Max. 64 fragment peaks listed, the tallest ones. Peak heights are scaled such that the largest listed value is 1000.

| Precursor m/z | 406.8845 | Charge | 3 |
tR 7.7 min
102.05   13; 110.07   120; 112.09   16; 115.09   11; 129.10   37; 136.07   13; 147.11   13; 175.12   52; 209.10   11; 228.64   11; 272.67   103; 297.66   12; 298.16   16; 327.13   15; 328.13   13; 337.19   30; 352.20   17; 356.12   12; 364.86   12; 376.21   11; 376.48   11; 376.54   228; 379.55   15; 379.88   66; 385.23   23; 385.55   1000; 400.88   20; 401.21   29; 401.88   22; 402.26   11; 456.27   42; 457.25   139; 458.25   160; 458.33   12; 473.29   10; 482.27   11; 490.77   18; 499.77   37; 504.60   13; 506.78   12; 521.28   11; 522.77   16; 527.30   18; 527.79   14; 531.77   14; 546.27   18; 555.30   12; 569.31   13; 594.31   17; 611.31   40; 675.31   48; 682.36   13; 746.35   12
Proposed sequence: M(ox)RIEEAAARR
Match probability: 99%
Theoretical neutral mass: 1217.6299 Da | Bonds covered: 6 of 9 | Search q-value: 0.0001 | Protein's organism: Akkermansia muciniphila
Peak labels:
  175.12 y1 +R
  402.26 y3 +AR
  473.29 y4 +A
  272.67 y5 2+ +A
  337.19 y6 2+ +E
  458.25 y8 2+ +IE
  546.27 b4
  675.31 b5 +E
  746.35 b6 +A
  522.77 b9 2+ +AAR
  385.23 y3-NH3
  456.27 y4-NH3
  228.64 y4-NH3 2+
  527.30 y5-NH3
  527.79 y9-NH3 2+
  611.31 b5-CH4SO
  385.55 p-CH4SO 3+
  400.88 p-H2O 3+
  401.21 p-NH3 3+
  102.05 imm. E
  112.09 imm. R-NH3

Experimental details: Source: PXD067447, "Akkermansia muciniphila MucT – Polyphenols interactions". The specimen is from Akkermansia muciniphila ATCC BAA-835. Digestion of the proteins employed trypsin. The instrument in this experiment was Orbitrap Exploris 480; ions were fragmented by HCD.